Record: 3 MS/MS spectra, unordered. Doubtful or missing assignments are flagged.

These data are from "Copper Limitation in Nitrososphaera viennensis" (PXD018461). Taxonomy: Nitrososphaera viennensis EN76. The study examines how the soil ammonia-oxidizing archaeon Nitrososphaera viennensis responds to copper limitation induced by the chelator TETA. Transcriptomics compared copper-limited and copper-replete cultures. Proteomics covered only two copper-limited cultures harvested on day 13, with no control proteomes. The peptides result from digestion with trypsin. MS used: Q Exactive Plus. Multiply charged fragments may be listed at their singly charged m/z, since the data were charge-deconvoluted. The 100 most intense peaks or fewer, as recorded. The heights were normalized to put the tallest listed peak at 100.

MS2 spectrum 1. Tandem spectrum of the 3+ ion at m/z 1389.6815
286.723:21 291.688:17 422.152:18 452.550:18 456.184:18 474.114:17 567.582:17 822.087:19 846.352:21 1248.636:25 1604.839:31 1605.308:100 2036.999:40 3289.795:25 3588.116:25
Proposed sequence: NEETWWIPVGSASVIESVFPEEGLYVGVDHNMAHVLR
Confidence: toss-up, 60%
Also possible: something unlisted [toss-up, 40%]
Fragment annotation:
b6	846.352
y11	1248.636
y30++	1604.839

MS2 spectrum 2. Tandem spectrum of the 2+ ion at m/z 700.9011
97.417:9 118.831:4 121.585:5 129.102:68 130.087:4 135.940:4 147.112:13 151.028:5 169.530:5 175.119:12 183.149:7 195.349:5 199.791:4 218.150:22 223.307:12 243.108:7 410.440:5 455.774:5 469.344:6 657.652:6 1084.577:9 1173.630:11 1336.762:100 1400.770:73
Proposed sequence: KVGLVEC[+57.0215]ANLVAK
Confidence: very likely, 90%
Also possible: none close
Monoisotopic mass: 1399.7857 Da
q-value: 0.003
Residues whose order the peaks leave open: K1-V2, G3-L10
Fragment annotation:
y1-H2O	129.102
y1-NH3	130.087
y1	147.112
y2	218.150
b10	1084.577
y11	1173.630

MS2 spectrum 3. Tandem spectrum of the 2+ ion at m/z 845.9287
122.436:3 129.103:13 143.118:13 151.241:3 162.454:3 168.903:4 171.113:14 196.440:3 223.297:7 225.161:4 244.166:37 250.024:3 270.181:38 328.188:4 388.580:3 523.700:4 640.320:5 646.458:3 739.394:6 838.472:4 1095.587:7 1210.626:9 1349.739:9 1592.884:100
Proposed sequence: unknown